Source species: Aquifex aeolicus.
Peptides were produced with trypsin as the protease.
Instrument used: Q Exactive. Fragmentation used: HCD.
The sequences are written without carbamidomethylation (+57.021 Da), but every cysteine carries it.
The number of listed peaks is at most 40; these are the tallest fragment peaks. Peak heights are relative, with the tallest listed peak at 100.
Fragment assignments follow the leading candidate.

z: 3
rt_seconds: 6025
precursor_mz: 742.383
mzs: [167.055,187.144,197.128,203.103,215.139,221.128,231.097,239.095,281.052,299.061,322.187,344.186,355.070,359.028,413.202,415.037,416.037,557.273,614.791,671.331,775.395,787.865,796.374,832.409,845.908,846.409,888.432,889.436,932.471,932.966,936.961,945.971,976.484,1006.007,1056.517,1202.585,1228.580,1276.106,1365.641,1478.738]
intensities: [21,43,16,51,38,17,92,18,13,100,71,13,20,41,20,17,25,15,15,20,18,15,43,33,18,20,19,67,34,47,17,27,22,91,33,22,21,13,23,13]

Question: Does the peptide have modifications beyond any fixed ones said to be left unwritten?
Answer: Negative.

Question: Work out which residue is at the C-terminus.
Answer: K (lysine).

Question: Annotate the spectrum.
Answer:
y3^2 +EEK 203.10
y7 888.43
y10 +GEK 1202.59
y12 +LY 1478.74
y13^2 +A 775.40
y14^2 +N 832.41
y16^2 +SI 932.47
y17^2 +F 1006.01
b2 +IT 215.14
b2-H2O 197.13
a2 187.14
y16^2 iso1 932.97

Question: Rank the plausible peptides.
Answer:
- ITFSINALYGEKPEEKEEK, 0.99

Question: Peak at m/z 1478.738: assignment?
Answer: Assignment for m/z 1478.738: y12, i.e. the last 12 residues (LYGEKPEEKEEK), charge 1+.

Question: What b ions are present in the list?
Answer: b2.

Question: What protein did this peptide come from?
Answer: Small ribosomal subunit protein bS1 (rpsA, O67462), residues 493 to 511.

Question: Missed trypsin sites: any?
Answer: 1 skipped, after K16.